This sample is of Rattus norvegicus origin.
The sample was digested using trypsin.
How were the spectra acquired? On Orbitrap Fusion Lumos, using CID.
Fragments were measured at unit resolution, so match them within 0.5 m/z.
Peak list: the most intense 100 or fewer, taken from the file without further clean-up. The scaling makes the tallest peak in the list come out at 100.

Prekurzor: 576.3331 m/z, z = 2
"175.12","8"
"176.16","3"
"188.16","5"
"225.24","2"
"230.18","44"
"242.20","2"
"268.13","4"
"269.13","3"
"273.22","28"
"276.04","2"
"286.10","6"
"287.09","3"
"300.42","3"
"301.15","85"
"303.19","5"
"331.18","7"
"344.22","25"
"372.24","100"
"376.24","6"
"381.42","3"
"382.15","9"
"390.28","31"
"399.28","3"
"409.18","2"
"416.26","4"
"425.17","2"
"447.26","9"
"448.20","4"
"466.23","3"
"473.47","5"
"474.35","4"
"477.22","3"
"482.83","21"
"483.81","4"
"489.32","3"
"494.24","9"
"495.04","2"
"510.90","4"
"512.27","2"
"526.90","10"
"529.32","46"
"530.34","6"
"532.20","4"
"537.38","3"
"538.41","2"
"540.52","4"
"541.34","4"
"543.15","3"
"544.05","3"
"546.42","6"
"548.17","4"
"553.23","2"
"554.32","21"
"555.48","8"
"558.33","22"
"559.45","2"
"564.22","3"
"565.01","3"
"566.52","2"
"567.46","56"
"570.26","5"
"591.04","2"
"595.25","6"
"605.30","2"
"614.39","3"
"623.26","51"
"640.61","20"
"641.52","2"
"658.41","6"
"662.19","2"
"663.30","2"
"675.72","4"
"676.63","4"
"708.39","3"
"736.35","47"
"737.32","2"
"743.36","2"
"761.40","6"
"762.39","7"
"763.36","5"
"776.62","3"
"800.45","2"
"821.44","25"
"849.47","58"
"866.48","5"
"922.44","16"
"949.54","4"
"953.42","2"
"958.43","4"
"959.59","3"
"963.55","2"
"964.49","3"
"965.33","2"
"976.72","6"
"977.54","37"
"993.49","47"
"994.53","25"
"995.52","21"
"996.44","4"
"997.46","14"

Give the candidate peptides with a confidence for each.
[TMT6plex]-TYELLQR 99%

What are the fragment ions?
849.47 b5
567.46 precursor-H2O++
623.26 b3
736.35 b4
529.32 y4
977.54 b6
821.44 y6
494.24 b2
175.12 y1
331.18 b1
658.41 y5
595.25 a3
286.10 y2-NH3
530.34 y4 13C
416.26 y3
466.23 a2
512.27 y4-NH3
605.30 b3-H2O
737.32 b4 13C

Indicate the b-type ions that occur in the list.
b1, b2, b3, b4, b5 and b6.

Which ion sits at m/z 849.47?
The peak at m/z 849.47 is the ion b5, which here means the first 5 residues (TYELL), charge 1+.